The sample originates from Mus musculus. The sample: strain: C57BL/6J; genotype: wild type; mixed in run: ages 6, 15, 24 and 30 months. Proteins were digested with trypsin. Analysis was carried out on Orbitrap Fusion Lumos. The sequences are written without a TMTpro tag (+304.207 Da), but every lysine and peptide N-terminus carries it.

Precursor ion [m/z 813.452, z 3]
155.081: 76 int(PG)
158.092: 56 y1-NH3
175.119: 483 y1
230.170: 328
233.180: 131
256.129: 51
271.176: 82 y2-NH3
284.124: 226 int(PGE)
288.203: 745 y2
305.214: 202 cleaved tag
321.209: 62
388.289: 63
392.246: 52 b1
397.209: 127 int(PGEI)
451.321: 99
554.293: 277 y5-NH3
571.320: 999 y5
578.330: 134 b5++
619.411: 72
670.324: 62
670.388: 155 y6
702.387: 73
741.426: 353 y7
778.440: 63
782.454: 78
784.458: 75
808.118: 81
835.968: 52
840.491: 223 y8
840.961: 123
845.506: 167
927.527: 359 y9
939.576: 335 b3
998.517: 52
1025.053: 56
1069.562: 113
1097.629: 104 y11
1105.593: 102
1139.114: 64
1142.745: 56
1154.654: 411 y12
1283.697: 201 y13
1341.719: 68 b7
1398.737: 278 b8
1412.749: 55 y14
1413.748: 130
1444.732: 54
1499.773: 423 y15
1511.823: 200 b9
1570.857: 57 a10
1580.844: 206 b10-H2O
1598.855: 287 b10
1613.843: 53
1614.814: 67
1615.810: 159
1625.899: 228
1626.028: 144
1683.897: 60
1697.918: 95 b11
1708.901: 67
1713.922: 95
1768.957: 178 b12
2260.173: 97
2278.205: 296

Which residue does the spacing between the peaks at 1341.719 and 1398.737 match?
A residue mass of 57.021, that of glycine (G), matches the observed gap of 57.018.

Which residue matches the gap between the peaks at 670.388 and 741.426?
The step is 71.038; alanine (A) has residue mass 71.037 and matches it.

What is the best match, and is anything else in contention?
SKDSEEGGLSVAVPGEIR, confident

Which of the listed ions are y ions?
y1, y2, y5, y6, y7, y8, y9, y11, y12, y13, y14 and y15.

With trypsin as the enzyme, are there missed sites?
Yes, 1; the enzyme did not cut after K2.